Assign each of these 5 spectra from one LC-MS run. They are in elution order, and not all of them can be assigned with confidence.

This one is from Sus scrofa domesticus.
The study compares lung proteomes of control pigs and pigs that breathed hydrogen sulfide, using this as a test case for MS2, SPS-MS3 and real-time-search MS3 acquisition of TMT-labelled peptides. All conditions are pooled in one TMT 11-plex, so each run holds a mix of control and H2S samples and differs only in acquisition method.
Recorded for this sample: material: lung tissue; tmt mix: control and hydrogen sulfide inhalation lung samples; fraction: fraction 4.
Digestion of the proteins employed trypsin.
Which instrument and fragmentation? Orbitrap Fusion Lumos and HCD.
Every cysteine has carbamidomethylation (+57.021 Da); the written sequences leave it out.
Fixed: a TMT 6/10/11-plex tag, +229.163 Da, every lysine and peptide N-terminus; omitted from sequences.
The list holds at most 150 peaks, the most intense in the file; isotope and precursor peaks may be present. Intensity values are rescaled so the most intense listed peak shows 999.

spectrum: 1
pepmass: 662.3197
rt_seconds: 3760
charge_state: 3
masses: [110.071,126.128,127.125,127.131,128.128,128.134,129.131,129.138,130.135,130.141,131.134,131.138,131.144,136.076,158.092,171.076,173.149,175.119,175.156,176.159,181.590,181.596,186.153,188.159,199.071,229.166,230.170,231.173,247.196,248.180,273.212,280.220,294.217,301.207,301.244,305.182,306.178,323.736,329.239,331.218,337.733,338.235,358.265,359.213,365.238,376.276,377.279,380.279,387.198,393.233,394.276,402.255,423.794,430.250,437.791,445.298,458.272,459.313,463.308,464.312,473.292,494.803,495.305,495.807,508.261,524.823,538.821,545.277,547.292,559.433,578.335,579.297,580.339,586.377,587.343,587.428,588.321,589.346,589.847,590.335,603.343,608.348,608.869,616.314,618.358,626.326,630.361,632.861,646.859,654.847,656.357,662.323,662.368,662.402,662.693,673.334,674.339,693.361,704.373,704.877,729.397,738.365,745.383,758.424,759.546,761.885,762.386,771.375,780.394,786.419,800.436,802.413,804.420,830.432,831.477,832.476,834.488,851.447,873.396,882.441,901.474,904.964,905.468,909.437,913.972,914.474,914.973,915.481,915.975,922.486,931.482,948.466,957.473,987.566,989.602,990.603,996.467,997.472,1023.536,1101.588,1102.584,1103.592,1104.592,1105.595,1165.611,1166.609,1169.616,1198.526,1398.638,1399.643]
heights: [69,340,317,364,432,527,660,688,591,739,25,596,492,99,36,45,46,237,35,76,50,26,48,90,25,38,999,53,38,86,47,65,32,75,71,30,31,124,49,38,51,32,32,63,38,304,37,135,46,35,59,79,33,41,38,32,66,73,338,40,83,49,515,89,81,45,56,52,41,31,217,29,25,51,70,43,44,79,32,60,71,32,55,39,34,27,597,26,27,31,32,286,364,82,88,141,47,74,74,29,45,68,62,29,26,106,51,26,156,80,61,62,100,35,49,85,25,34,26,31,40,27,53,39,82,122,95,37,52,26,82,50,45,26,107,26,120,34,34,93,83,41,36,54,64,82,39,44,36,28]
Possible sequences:
  AEDAGIYSCGSTRPDR isolated at M+1 (0.80)
  something else (0.20)
Measured neutral mass: 1983.937 Da (M+1 peak)
Fragment assignments: 175.119 y1, 387.198 y3, 1198.526 y10, 301.207 b1, 430.250 b2, 545.277 b3, 616.314 b4, 673.334 b5, 786.419 b6, 158.092 y1-NH3, 771.375 y7-NH3, 273.212 a1, 402.255 a2, 588.321 a4, 758.424 a6, 136.076 immonium Y, 230.170 whole tag, 126.128 reporter ion, 127.125 reporter ion, 127.131 reporter ion, 128.128 reporter ion, 128.134 reporter ion, 129.131 reporter ion, 129.138 reporter ion, 130.135 reporter ion, 130.141 reporter ion, 131.134 reporter ion, 131.138 reporter ion, 131.144 reporter ion, 231.173 whole tag M+1, 674.339 b5 M+1

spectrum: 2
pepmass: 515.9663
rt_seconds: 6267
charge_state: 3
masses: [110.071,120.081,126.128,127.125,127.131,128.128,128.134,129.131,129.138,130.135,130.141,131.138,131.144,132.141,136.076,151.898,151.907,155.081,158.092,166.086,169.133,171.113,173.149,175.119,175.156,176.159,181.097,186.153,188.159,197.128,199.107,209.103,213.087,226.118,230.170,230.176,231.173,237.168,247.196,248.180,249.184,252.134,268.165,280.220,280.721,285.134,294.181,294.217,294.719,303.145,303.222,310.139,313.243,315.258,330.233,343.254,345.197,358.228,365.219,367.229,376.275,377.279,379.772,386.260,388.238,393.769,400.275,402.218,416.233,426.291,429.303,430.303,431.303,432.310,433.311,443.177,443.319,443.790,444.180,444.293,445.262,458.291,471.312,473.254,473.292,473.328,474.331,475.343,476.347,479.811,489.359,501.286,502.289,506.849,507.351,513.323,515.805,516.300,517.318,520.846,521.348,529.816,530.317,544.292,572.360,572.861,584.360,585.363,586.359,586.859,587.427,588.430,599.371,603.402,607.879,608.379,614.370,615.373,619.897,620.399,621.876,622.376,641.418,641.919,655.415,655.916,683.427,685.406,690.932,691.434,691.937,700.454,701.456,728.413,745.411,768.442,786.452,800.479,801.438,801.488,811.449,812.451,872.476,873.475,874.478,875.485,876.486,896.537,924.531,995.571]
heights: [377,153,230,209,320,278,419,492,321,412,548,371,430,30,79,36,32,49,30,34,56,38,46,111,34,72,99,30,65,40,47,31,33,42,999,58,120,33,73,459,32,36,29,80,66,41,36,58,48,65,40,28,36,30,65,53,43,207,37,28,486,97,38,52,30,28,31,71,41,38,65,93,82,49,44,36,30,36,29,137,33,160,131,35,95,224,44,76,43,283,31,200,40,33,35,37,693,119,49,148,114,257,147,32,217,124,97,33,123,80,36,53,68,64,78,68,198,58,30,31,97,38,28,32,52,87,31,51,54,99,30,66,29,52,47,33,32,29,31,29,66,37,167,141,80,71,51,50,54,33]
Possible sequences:
  DGVLMPTEPK isolated at M+1 (0.99)
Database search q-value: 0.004 | Measured neutral mass: 1544.877 Da (M+1 peak) | Residues the ladder does not order: P6-E8
Fragment assignments: 376.275 y1, 473.328 y2, 237.168 y2++, 345.197 b1, 402.218 b2, 501.286 b3, 614.370 b4, 745.411 b5, 584.360 y3-H2O, 685.406 y4-H2O, 473.292 a3, 230.170 whole tag, 126.128 reporter ion, 127.125 reporter ion, 127.131 reporter ion, 128.128 reporter ion, 128.134 reporter ion, 129.131 reporter ion, 129.138 reporter ion, 130.135 reporter ion, 130.141 reporter ion, 131.138 reporter ion, 131.144 reporter ion, 132.141 reporter ion M+1, 231.173 whole tag M+1, 377.279 y1 M+1, 474.331 y2 M+1, 502.289 b3 M+1, 585.363 y3-H2O M+1, 615.373 b4 M+1

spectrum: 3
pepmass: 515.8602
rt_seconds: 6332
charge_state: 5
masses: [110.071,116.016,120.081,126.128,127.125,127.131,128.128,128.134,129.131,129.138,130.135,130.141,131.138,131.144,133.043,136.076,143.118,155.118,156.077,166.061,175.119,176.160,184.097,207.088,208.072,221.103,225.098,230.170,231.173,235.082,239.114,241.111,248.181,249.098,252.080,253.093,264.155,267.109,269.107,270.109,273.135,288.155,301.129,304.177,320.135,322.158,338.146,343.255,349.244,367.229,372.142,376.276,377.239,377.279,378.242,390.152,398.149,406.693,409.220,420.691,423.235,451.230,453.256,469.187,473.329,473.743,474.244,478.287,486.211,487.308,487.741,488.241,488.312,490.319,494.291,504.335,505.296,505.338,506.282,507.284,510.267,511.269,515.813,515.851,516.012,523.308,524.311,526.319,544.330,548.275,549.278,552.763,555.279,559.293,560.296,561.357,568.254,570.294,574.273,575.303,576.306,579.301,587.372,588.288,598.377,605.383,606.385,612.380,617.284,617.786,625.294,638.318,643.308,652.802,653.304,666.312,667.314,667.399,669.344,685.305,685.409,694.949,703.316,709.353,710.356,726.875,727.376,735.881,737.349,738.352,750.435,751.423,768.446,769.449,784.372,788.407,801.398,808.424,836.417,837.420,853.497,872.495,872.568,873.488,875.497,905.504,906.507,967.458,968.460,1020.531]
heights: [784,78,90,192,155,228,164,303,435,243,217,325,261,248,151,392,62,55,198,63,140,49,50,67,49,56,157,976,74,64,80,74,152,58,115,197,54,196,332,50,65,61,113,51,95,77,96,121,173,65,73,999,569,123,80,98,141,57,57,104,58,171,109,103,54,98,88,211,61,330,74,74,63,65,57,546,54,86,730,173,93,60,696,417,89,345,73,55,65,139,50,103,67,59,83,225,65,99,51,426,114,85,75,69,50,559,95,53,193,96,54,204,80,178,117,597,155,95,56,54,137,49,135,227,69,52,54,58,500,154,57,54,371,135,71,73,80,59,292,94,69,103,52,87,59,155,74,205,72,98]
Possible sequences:
  FECAVMHEALHN[Deamidated]HYTQK isolated at M+1 (0.90)
Measured neutral mass: 2574.265 Da (M+1 peak) | Residues the ladder does not order: none
Fragment assignments: 376.276 y1, 504.335 y2, 605.383 y3, 768.446 y4, 905.504 y5, 453.256 y5++, 1020.531 y6, 579.301 y7++, 735.881 y10++, 377.239 b1, 506.282 b2, 666.312 b3, 737.349 b4, 836.417 b5, 967.458 b6, 552.763 b7++, 617.284 b8++, 652.802 b9++, 487.308 y2-NH3, 587.372 y3-H2O, 750.435 y4-H2O, 751.423 y4-NH3, 570.294 y7-H2O++, 726.875 y10-H2O++, 349.244 a1, 478.287 a2, 638.318 a3, 709.353 a4, 808.424 a5, 225.098 internal HN[Deamidated]-CO, 239.114 internal HE-CO, 241.111 internal MH-CO, 249.098 internal HE-H2O, 253.093 internal HN[Deamidated], 267.109 internal HE, 269.107 internal MH, 273.135 internal HY-CO, 301.129 internal HY, 320.135 internal HEA-H2O, 338.146 internal HEA, 390.152 internal HN[Deamidated]H, 398.149 internal MHE, 451.230 internal HEAL, 469.187 internal MHEA, 110.071 immonium H, 120.081 immonium F, 133.043 immonium C(cam), 136.076 immonium Y, 230.170 whole tag, 126.128 reporter ion, 127.125 reporter ion, 127.131 reporter ion, 128.128 reporter ion, 128.134 reporter ion, 129.131 reporter ion, 129.138 reporter ion, 130.135 reporter ion, 130.141 reporter ion, 131.138 reporter ion, 131.144 reporter ion, 231.173 whole tag M+1, 270.109 internal MH M+1, 377.279 y1 M+1, 378.242 b1 M+1, 488.312 y2-NH3 M+1, 505.338 y2 M+1, 507.284 b2 M+1, 606.385 y3 M+1, 617.786 b8++ M+1, 653.304 b9++ M+1, 667.314 b3 M+1, 710.356 a4 M+1, 727.376 y10-H2O++ M+1, 738.352 b4 M+1, 769.449 y4 M+1, 837.420 b5 M+1, 906.507 y5 M+1, 968.460 b6 M+1

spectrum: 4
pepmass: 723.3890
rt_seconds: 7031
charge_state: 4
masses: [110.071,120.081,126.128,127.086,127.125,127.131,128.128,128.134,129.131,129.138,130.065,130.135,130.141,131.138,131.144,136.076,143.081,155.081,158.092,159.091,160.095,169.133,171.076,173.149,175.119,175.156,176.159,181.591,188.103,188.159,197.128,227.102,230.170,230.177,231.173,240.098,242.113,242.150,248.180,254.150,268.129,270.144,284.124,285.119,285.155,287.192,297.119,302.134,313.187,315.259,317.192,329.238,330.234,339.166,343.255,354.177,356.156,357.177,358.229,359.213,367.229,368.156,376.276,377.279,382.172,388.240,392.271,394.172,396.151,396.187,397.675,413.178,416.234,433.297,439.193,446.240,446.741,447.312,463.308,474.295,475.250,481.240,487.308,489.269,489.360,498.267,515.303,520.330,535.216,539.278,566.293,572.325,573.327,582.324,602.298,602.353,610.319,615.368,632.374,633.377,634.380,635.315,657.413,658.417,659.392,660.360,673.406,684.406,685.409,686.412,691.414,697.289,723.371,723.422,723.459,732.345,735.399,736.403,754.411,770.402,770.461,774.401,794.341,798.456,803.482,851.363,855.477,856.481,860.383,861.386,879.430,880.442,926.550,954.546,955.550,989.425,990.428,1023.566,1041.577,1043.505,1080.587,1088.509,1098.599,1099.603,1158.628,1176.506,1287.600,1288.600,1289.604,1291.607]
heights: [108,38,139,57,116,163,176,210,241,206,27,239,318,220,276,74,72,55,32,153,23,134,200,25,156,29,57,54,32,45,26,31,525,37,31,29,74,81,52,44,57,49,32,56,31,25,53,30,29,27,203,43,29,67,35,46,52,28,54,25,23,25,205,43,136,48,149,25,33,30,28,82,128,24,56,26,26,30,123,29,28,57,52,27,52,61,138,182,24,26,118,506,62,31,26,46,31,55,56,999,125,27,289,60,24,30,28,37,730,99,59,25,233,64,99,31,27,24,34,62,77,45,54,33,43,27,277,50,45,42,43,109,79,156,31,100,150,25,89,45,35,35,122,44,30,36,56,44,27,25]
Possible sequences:
  GEVGLP[Oxidation]GVSGPVGP[Oxidation]P[Oxidation]GNP[Oxidation]GANGLP[Oxidation]GAK (0.30)
  GEVGLP[Oxidation]GVSGP[Oxidation]VGPP[Oxidation]GNP[Oxidation]GANGLP[Oxidation]GAK (0.05)
  something else (0.65)
Measured neutral mass: 2889.527 Da
Fragment assignments, assuming the first: 376.276 y1, 447.312 y2, 770.402 y14++, 287.192 b1, 416.234 b2, 515.303 b3, 572.325 b4, 685.409 b5, 798.456 b6, 855.477 b7, 954.546 b8, 1041.577 b9, 1098.599 b10, 770.461 y6-NH3, 1023.566 b9-H2O, 1080.587 b10-H2O, 388.240 a2, 487.308 a3, 657.413 a5, 926.550 a8, 242.113 internal SGP, 254.150 internal GPV, 270.144 internal P[Oxidation]GV, 284.124 internal GP[Oxidation]P[Oxidation], 285.119 internal P[Oxidation]GN, 285.155 internal NGL, 356.156 internal NP[Oxidation]GA, 357.177 internal P[Oxidation]GVS, 413.178 internal P[Oxidation]GANG, 230.170 whole tag, 126.128 reporter ion, 127.125 reporter ion, 127.131 reporter ion, 128.128 reporter ion, 128.134 reporter ion, 129.131 reporter ion, 129.138 reporter ion, 130.135 reporter ion, 130.141 reporter ion, 131.138 reporter ion, 131.144 reporter ion, 231.173 whole tag M+1, 377.279 y1 M+1, 573.327 b4 M+1, 658.417 a5 M+1, 686.412 b5 M+1, 856.481 b7 M+1, 955.550 b8 M+1, 1099.603 b10 M+1

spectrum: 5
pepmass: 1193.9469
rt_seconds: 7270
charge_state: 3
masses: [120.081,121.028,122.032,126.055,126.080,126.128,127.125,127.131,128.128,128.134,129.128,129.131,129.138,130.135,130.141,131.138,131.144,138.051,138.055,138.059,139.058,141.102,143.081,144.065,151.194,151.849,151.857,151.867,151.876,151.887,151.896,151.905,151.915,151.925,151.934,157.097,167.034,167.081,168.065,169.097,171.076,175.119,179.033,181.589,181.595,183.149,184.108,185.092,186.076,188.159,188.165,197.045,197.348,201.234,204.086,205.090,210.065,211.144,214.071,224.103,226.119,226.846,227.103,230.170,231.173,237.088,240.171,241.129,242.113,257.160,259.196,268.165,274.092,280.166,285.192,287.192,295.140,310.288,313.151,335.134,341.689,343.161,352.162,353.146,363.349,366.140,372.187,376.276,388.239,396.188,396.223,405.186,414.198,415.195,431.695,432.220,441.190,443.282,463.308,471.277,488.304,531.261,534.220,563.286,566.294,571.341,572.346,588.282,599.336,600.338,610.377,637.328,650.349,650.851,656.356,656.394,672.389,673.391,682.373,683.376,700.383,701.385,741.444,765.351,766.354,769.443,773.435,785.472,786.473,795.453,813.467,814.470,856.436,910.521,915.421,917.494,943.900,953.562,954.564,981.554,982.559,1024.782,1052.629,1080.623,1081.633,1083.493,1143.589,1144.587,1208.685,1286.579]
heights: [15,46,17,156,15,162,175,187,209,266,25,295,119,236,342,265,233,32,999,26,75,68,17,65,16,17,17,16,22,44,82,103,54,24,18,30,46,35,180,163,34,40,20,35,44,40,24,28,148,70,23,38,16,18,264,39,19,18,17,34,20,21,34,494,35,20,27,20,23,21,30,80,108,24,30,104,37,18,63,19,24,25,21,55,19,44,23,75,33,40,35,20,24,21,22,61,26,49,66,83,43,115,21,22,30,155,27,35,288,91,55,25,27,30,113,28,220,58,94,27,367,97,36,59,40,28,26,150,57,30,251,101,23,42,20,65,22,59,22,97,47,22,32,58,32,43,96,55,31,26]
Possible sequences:
  GPSQTLPAVQPSGPINM[Oxidation]EETRPEGSYFSK isolated at M+1 (0.65)
  GPSQTLPAVQPSGP[Oxidation]INMEETRPEGSYFSK isolated at M+1 (0.15)
  GPSQTLPAVQP[Oxidation]SGPINMEETRPEGSYFSK isolated at M+1 (0.15)
Measured neutral mass: 3578.819 Da (M+1 peak)
Fragment assignments, assuming the first: 376.276 y1, 463.308 y2, 610.377 y3, 773.435 y4, 917.494 y6, 1143.589 y8, 650.349 y9++, 287.192 b1, 471.277 b3, 599.336 b4, 700.383 b5, 813.467 b6, 910.521 b7, 981.554 b8, 1080.623 b9, 1208.685 b10, 682.373 b5-H2O, 795.453 b6-H2O, 259.196 a1, 443.282 a3, 571.341 a4, 672.389 a5, 785.472 a6, 953.562 a8, 1052.629 a9, 224.103 internal PSG-H2O, 242.113 internal PSG, 268.165 internal PAV, 295.140 internal PSQ-H2O, 313.151 internal PSQ, 396.223 internal PAVQ, 414.198 internal PSQT, 534.220 internal PEGSY, 566.294 internal PSGPIN, 120.081 immonium F, 230.170 whole tag, 126.128 reporter ion, 127.125 reporter ion, 127.131 reporter ion, 128.128 reporter ion, 128.134 reporter ion, 129.128 reporter ion, 129.131 reporter ion, 129.138 reporter ion, 130.135 reporter ion, 130.141 reporter ion, 131.138 reporter ion, 131.144 reporter ion, 231.173 whole tag M+1, 572.346 a4 M+1, 600.338 b4 M+1, 650.851 y9++ M+1, 673.391 a5 M+1, 683.376 b5-H2O M+1, 701.385 b5 M+1, 786.473 a6 M+1, 814.470 b6 M+1, 954.564 a8 M+1, 982.559 b8 M+1, 1081.633 b9 M+1, 1144.587 y8 M+1